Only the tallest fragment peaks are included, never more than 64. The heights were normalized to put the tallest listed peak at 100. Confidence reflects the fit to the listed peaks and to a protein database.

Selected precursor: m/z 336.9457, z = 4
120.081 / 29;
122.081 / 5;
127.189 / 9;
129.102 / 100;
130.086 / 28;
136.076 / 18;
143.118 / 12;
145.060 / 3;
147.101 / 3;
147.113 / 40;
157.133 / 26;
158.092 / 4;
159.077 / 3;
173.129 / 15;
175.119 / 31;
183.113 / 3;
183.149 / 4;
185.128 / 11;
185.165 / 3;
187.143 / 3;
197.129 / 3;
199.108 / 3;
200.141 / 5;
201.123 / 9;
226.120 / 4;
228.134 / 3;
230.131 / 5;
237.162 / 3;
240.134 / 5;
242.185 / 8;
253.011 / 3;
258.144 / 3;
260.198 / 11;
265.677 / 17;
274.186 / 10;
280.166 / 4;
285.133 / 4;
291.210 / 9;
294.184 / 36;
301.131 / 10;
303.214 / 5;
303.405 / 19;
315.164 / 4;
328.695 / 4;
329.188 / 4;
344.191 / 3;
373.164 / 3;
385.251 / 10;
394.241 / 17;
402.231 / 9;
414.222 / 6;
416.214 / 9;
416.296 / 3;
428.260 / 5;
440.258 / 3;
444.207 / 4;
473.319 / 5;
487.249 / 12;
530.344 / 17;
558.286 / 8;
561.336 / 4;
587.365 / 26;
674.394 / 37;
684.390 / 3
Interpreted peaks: 175.119 -> y1 +R, 303.214 -> y2 +K, 416.296 -> y3 +L, 473.319 -> y4 +G, 237.162 -> y4++, 530.344 -> y5 +G, 265.677 -> y5++, 587.365 -> y6 +G, 294.184 -> y6++, 674.394 -> y7 +S, 394.241 -> y8++ +L, 200.141 -> b2 +AK, 315.164 -> b3 +D, 416.214 -> b4 +T, 487.249 -> b5 +A, 558.286 -> b6 +A, 158.092 -> y1-NH3, 328.695 -> y7-H2O++, 329.188 -> y7-NH3++, 183.113 -> b2-NH3, 228.134 -> internal-GGL, 240.134 -> internal-LSG-H2O, 258.144 -> internal-LSG
Best hit: AKDTAALSGGGLKR
Est. probability: 99%
Other possibilities: none
Mods: none
Theoretical neutral mass: 1343.7521 Da
Error: +1.2 ppm
Share of listed intensity explained: 36%
Cleavages seen: 12 of 13
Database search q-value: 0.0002
Source protein: Sorting nexin-2 (SNX2, A0A2B4SIB3)
Position in protein: 244-257
Residues whose order the peaks leave open: A1-K2

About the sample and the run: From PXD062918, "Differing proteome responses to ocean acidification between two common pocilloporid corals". The biological material was derived from Stylophora pistillata. The study asks how two pocilloporid corals, Stylophora pistillata and Pocillopora damicornis, adjust their proteomes to ocean acidification. Colonies were kept for about two months in seawater at control (~480 ppm), moderate (~940 ppm) or high (~2800 ppm) pCO2, and whole-body tissue was analysed by label-free quantitative proteomics with three or more replicates per species and treatment. Experimental condition: material: whole body tissue; treatment: seawater pCO2 ~480 ppm (control); time: 62 days; medium: seawater at 28 C; method: Q Exactive HF, label-free. Cleavage enzyme: trypsin. The method of fragmentation was HCD.